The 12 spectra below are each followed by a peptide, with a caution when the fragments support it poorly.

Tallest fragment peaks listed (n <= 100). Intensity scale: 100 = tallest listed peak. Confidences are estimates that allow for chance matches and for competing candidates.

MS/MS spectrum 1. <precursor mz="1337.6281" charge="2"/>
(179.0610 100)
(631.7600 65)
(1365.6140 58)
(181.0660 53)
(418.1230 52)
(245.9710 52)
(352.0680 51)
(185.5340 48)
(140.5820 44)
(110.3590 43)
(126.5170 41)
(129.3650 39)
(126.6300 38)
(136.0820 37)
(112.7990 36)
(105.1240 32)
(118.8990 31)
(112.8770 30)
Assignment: [iTRAQ4plex]-DC[Carbamidomethyl]VEALTTSEDM[Oxidation]ERWEASLK[iTRAQ4plex] (55%) / anything else (45%)
Interpreted peaks: 1365.6140 -> b11

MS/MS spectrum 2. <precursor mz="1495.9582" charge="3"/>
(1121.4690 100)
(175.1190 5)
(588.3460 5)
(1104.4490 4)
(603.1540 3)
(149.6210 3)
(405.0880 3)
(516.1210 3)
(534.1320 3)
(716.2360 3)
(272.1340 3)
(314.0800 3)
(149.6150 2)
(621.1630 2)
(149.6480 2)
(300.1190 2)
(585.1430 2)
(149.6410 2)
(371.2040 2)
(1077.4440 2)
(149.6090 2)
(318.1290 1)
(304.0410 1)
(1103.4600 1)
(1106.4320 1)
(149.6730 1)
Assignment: not identified

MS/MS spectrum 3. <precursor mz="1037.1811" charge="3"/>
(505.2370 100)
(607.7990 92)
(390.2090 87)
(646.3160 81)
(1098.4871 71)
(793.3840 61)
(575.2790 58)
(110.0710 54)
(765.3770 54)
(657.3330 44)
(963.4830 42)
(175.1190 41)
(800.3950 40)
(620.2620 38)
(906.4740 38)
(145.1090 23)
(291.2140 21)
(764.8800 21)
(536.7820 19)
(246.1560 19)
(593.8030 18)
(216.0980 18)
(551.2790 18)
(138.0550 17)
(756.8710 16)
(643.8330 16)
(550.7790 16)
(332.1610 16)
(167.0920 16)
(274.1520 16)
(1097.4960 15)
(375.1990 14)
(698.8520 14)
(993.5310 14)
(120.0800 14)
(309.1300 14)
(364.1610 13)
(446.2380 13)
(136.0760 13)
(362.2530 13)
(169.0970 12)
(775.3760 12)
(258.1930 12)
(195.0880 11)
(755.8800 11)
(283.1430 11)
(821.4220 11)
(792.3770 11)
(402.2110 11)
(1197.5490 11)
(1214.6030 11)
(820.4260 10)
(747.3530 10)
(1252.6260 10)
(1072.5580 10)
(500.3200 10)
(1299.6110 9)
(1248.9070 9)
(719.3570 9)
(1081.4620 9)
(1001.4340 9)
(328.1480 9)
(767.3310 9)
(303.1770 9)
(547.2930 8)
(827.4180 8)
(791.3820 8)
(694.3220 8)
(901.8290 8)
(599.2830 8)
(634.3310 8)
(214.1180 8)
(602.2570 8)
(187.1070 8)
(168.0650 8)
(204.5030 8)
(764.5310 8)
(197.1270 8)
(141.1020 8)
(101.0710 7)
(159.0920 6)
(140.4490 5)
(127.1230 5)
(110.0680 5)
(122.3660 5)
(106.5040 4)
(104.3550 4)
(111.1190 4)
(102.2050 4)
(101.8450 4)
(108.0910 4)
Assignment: unassigned

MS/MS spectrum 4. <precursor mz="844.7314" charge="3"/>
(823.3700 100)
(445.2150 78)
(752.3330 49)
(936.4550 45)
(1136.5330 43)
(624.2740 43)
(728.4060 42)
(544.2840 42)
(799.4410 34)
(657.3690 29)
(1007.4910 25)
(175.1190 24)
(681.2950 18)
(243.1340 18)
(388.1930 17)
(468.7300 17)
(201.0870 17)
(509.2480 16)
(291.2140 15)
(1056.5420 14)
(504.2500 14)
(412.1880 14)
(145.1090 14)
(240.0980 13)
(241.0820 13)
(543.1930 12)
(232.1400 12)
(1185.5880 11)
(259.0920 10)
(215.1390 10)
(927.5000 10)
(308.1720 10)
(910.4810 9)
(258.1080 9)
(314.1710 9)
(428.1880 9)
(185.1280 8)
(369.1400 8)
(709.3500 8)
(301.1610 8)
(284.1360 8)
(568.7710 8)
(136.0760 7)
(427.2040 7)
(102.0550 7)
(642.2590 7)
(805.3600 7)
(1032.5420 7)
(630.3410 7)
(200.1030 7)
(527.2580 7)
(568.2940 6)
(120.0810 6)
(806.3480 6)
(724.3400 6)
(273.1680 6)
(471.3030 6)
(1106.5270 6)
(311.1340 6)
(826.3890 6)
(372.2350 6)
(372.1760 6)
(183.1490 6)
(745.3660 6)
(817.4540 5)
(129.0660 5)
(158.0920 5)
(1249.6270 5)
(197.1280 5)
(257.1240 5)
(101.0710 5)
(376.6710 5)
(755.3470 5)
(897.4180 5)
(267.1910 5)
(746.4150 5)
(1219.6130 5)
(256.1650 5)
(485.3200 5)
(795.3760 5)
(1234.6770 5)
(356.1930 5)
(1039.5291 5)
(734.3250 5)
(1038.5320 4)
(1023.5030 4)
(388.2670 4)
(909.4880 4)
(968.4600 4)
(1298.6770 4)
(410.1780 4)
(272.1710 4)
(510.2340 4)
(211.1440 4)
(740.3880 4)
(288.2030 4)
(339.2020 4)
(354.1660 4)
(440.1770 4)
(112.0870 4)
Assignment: no reliable match

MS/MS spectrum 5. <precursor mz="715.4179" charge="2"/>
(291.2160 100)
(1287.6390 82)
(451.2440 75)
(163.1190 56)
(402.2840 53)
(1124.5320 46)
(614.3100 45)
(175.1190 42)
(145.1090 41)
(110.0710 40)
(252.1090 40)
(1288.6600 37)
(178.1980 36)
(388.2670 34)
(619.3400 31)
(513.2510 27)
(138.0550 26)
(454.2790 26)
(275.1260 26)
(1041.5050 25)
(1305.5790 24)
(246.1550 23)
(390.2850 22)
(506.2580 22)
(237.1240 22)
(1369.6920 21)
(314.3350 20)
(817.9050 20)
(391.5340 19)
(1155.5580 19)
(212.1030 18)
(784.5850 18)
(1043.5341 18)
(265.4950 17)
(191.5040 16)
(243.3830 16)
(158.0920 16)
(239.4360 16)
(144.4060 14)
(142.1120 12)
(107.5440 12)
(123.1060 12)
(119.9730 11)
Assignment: no reliable match

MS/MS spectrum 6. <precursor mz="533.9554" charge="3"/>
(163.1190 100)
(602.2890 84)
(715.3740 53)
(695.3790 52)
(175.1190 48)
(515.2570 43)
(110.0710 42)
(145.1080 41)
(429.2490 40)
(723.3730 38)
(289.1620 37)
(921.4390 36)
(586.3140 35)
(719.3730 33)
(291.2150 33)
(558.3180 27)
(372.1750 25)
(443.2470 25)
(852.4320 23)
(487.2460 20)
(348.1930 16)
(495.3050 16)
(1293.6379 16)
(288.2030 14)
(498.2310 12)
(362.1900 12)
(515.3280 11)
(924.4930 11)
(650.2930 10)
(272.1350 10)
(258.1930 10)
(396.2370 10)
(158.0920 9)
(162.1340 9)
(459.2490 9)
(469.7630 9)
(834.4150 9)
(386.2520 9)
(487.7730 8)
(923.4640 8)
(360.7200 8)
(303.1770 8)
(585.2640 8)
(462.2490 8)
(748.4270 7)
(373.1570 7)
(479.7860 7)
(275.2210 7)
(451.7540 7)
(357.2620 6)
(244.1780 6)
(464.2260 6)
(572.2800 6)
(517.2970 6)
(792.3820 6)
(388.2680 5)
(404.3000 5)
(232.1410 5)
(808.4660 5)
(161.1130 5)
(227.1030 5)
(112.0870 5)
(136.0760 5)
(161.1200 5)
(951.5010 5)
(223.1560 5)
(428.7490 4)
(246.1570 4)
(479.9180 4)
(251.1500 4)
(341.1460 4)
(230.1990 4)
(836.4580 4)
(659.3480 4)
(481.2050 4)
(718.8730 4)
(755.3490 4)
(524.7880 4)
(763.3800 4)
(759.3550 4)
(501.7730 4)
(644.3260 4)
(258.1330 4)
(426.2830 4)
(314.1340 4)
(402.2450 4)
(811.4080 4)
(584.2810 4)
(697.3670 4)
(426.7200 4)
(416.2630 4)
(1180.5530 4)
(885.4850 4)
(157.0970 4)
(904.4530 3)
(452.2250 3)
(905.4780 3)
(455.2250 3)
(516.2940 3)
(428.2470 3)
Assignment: unknown

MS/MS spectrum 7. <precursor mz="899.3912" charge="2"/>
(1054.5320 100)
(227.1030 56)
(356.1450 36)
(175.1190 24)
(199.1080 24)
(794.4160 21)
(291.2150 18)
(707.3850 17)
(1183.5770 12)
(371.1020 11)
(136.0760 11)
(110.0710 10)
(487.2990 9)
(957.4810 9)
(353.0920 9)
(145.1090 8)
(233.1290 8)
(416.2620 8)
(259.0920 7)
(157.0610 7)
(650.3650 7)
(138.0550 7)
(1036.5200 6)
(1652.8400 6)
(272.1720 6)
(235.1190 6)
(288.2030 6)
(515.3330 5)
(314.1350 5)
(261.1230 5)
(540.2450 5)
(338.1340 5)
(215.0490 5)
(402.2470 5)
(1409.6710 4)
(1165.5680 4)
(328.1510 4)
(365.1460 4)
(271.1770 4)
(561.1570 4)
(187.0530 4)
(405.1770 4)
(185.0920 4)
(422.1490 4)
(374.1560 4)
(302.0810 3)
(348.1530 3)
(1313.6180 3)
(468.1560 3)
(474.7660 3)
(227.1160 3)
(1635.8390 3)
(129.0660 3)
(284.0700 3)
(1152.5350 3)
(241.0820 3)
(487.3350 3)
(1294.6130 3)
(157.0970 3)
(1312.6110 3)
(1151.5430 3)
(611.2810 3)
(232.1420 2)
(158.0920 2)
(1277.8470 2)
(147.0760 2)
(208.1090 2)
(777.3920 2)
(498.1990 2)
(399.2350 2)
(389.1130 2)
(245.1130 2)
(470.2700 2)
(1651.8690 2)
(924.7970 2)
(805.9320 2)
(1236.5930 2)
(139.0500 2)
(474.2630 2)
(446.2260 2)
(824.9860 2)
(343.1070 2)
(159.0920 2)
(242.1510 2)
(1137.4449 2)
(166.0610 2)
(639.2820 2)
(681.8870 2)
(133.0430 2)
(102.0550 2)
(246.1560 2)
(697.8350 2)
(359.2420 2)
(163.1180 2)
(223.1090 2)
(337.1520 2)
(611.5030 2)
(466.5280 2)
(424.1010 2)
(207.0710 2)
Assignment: unidentified

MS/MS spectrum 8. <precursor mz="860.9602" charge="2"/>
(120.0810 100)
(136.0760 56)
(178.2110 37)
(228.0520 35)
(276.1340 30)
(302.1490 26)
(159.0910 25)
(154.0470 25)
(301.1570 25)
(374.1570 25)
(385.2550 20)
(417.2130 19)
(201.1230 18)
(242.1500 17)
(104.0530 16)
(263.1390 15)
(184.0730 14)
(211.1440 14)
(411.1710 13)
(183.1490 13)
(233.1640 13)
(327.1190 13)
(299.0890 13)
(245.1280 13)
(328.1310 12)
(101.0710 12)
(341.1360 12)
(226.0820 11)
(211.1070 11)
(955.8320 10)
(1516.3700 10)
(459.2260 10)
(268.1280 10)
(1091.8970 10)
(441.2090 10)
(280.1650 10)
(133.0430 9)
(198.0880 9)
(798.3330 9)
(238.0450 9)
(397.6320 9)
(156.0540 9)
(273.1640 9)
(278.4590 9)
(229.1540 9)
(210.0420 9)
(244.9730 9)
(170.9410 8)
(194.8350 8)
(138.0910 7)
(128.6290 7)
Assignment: unidentified

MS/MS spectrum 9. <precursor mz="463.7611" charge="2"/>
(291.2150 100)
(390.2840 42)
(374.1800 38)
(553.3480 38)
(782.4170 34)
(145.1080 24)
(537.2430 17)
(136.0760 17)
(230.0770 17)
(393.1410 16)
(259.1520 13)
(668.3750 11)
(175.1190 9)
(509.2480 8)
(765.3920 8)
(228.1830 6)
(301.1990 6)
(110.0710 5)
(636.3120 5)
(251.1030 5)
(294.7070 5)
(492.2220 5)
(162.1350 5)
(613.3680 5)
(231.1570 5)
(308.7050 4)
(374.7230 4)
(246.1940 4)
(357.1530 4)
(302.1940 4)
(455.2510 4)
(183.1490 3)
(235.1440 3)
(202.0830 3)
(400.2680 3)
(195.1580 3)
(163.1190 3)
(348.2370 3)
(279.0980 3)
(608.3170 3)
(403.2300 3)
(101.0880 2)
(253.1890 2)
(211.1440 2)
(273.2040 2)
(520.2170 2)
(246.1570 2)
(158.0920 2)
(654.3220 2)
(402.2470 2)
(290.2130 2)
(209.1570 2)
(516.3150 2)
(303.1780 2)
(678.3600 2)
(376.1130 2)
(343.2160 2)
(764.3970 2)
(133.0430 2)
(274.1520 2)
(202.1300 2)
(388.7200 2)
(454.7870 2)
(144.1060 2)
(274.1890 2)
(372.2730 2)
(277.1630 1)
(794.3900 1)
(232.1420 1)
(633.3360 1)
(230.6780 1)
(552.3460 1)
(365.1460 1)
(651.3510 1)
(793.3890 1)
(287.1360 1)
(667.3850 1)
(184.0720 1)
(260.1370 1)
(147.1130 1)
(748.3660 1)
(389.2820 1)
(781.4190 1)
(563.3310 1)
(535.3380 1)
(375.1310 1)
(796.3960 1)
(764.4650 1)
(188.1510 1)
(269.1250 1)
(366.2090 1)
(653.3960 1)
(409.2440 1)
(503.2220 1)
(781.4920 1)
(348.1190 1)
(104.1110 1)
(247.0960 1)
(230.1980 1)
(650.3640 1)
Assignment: unknown

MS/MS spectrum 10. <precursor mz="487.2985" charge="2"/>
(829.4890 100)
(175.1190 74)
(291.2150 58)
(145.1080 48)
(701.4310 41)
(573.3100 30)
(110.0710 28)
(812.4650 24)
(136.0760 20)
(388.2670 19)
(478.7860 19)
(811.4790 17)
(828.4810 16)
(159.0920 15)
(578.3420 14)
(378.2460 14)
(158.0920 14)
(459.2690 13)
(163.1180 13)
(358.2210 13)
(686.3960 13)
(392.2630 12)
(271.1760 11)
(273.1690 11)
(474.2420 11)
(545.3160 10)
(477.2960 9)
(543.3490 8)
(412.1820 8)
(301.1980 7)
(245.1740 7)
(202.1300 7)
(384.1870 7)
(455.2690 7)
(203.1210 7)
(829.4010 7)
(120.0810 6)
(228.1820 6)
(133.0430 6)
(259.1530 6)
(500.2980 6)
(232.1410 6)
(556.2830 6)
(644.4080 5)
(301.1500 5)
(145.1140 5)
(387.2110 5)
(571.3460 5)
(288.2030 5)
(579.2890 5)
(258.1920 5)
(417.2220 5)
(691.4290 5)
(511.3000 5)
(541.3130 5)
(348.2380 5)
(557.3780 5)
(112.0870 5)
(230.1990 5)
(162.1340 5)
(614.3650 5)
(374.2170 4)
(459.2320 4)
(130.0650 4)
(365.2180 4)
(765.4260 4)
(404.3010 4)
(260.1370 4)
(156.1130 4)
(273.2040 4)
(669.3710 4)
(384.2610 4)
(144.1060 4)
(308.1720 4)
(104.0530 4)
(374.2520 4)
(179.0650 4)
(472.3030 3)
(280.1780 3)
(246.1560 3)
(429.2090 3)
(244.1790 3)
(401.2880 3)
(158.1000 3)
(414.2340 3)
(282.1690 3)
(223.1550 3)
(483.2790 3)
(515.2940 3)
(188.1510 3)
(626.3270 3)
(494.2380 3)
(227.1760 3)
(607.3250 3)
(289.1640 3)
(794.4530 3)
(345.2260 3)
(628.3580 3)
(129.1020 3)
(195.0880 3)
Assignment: [iTRAQ4plex]-QGSGVILR (90%)
Interpreted peaks: 175.1190 -> y1, 288.2030 -> y2, 401.2880 -> y3, 557.3780 -> y5, 644.4080 -> y6, 701.4310 -> y7, 273.1690 -> b1, 417.2220 -> b3, 474.2420 -> b4, 573.3100 -> b5, 686.3960 -> b6, 158.0920 -> y1-NH3, 271.1760 -> y2-NH3, 384.2610 -> y3-NH3, 556.2830 -> b5-NH3, 669.3710 -> b6-NH3, 245.1740 -> a1, 545.3160 -> a5, 478.7860 -> p-NH3(2+), 301.1500 -> internal-GSGV, 112.0870 -> immonium R-NH3, 145.1080 -> intact tag

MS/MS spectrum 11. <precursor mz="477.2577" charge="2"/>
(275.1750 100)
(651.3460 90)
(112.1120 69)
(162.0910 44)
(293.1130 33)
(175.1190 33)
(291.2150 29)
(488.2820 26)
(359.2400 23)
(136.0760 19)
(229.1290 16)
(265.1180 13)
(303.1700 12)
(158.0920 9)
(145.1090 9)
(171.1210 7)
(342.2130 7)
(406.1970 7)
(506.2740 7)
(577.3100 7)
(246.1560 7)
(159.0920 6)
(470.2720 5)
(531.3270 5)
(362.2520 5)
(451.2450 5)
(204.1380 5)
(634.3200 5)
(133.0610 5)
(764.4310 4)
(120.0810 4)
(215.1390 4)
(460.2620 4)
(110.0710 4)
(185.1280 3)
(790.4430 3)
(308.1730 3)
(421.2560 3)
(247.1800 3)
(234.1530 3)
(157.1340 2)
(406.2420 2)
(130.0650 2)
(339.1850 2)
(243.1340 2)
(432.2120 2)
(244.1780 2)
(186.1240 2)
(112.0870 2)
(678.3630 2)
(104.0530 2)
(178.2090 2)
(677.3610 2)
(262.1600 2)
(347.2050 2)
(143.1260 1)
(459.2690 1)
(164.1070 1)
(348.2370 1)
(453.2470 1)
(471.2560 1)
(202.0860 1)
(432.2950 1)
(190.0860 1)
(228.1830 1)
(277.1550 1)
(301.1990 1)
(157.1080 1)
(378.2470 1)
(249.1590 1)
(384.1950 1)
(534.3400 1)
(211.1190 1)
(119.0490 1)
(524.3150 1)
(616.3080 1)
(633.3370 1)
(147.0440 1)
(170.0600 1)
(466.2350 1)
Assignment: none found

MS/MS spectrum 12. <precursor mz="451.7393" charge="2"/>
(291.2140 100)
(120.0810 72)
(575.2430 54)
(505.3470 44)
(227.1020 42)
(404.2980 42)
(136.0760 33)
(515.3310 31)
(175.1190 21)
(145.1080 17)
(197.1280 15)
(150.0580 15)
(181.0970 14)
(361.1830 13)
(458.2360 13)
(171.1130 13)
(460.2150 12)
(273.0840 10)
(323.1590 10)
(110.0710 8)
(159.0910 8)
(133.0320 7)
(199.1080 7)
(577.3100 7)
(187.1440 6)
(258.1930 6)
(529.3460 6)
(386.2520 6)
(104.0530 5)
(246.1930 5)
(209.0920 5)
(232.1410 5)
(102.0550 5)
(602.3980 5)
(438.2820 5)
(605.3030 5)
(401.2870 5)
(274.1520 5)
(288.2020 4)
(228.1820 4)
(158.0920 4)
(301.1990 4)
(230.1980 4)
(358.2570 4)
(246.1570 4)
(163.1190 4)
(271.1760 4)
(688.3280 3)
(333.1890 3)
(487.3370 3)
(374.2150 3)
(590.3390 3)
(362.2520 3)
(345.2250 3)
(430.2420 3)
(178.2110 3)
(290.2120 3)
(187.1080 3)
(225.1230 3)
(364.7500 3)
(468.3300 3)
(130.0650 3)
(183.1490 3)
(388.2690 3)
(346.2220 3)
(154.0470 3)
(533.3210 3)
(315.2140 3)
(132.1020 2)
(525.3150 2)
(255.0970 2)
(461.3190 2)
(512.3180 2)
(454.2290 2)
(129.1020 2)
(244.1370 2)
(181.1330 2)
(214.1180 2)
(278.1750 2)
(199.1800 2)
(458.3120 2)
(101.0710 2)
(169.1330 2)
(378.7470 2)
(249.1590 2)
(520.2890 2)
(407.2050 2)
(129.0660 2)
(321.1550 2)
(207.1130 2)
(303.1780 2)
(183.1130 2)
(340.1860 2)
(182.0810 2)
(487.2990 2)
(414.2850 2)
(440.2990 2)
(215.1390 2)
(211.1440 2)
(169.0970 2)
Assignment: not identified

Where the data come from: Derived from Mus musculus. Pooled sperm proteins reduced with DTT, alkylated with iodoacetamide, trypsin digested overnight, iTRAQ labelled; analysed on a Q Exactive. Experimental condition: material: sperm; itraq mix: Cmtm4 knockout and wild type. Proteins were proteolysed with trypsin. What were the spectra measured on? Q Exactive.